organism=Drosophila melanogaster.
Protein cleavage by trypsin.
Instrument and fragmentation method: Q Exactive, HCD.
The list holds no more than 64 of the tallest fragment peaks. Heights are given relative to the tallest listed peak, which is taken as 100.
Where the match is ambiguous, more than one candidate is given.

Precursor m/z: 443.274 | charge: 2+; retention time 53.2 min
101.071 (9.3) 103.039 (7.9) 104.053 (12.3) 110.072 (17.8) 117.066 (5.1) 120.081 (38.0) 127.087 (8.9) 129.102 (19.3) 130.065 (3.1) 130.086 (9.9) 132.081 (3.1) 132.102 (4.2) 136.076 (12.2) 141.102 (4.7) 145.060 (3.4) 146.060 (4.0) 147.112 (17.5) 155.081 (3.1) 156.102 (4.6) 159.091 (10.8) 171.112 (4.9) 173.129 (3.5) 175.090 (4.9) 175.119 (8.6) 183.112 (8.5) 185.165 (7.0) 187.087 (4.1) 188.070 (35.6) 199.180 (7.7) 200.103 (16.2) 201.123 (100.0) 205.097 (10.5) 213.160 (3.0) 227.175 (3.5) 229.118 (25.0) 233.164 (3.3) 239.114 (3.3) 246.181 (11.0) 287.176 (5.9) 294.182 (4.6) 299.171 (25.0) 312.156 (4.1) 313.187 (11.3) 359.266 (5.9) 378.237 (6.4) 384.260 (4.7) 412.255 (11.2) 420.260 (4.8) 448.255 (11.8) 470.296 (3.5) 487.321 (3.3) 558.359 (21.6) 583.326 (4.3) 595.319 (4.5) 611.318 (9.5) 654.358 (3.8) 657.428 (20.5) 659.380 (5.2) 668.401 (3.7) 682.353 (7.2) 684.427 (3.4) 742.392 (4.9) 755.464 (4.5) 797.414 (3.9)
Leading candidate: DLVAQIVK
P(correct): 99%
Molecular formula: C40H72N10O12 | Calculated monoisotopic mass: 884.5331 Da | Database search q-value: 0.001 | Order not fixed by the main ion series: D1-L2
Interpreted peaks:
imm(Q)	101.071
y1-H2O	129.102
y1-NH3	130.086
y1	147.112
a2	201.123
b2	229.118
y2	246.181
internal VAQ	299.171
internal AQI	313.187
y3	359.266
internal LVAQ	412.255
y4-NH3	470.296
y4	487.321
y5	558.359
y6	657.428